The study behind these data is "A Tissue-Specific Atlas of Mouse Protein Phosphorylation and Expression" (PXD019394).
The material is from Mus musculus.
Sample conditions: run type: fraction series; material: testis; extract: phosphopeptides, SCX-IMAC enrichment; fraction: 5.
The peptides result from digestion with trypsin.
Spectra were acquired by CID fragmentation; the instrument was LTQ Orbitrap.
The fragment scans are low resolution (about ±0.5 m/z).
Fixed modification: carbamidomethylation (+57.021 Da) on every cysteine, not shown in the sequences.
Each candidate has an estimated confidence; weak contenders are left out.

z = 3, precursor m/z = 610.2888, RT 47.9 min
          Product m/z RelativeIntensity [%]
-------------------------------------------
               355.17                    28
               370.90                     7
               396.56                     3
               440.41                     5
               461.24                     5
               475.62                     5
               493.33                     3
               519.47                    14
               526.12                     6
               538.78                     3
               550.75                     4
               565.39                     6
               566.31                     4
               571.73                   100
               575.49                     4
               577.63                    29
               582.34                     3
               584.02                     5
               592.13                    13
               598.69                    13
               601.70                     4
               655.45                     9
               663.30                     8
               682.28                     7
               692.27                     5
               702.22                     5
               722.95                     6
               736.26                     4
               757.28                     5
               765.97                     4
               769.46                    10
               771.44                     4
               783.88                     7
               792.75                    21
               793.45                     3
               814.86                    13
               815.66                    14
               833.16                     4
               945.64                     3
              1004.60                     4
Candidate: TVLHVLESS(+79.97)QES(+79.97)VLK
P(correct): 70%
Not ruled out: TVLHVLES(+79.97)SQES(+79.97)VLK (prob. 15%); TVLHVLES(+79.97)S(+79.97)QESVLK (prob. 10%)
Too few site-determining ions to place the modification firmly.
Precursor neutral mass: 1827.845 Da
Peaks accounted for (best match): 440.41: b8^2+, 475.62: y7^2+, 519.47: y8^2+, 538.78: b10-H3PO4^2+, 577.63: precursor-H3PO4^3+, 584.02: y9^2+, 655.45: y5, 663.30: b6, 765.97: y13-H3PO4^2+, 792.75: b14-H3PO4^2+ or b7, 814.86: y13^2+